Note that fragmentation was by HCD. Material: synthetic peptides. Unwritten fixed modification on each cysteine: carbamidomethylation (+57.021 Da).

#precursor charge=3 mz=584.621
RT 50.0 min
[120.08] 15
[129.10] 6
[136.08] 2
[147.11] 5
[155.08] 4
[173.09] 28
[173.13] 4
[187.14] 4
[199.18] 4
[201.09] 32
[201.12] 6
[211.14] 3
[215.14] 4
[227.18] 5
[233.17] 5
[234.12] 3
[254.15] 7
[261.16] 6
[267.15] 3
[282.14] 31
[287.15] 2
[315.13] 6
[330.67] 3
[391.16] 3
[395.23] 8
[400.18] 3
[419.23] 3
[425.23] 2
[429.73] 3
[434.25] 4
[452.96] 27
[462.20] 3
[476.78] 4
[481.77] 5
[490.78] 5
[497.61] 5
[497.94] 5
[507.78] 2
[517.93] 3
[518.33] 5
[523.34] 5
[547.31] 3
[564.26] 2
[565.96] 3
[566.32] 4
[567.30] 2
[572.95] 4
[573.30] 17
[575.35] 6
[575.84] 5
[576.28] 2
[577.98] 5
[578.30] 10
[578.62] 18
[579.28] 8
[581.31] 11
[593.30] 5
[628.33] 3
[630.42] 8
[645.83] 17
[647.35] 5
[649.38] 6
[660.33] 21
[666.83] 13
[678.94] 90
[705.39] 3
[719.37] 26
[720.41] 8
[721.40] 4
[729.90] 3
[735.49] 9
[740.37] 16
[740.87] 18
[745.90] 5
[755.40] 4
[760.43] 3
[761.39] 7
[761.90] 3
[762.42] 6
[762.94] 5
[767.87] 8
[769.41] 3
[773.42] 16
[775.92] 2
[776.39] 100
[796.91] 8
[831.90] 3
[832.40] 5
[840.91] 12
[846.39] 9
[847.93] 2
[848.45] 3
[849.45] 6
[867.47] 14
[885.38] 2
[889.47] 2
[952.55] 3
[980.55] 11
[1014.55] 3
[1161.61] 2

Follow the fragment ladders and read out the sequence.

The precursor's neutral mass is 1750.841 Da, given m/z 584.621 and charge 3+.

In the y series, reading runs from the C-terminus and begins at water plus a proton (19.018):
y1 147.11: +128.09 = K
y 518.33: +371.22 = a gap (residues unknown)
y 649.38: +131.05 = M
y 720.41: +71.03 = A
y 867.47: +147.06 = F
y 1014.55: +147.08 = F
y 1161.61: +147.06 = F
MH+ - last y ion: 590.24 = a gap (residues unknown)

Stepping through the b ions from the N-terminus, beginning from a proton (1.007):
b2 201.09: +200.08 = a gap that fits A + E (order open)
b3 315.13: +114.04 = N
b4 462.20: +147.07 = F
b 885.38: +423.18 = a gap (residues unknown)

Joining the ladders at b 462.20 and y 1161.61: 129.05 = E

Putting the steps together: [200.08]NFEFFFAM[371.22]K. This is not a full sequence.

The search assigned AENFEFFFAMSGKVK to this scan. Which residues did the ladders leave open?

Gap 200.08 -> AE (200.080)
Gap 371.22 -> SGKV (371.217)
Total: 1750.839 Da calculated, 1750.841 Da from the precursor.

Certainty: confident, 99%
Identified fragments:
| m/z | ion |
|---|---|
| 120.08 | immonium F |
| 129.10 | y1-H2O+ |
| 147.11 | y1+ |
| 173.09 | a2+ |
| 201.09 | b2+ |
| 315.13 | b3+ |
| 391.16 | int. ENF |
| 425.23 | y8-H2O++ |
| 434.25 | y8++ |
| 462.20 | b4+ |
| 507.78 | y9++ |
| 517.93 | y13+++ |
| 518.33 | y5+ |
| 578.62 | precursor-H2O+++ |
| 581.31 | y10++ |
| 645.83 | y11++ |
| 649.38 | y6+ |
| 719.37 | y12++ |
| 720.41 | y7+ |
| 767.87 | y13-NH3++ |
| 776.39 | y13++ |
| 831.90 | y14-H2O++ |
| 832.40 | y14-NH3++ |
| 840.91 | y14++ |
| 849.45 | y8-H2O+ |
| 867.47 | y8+ |
| 885.38 | b7+ |
| 1014.55 | y9+ |
| 1161.61 | y10+ |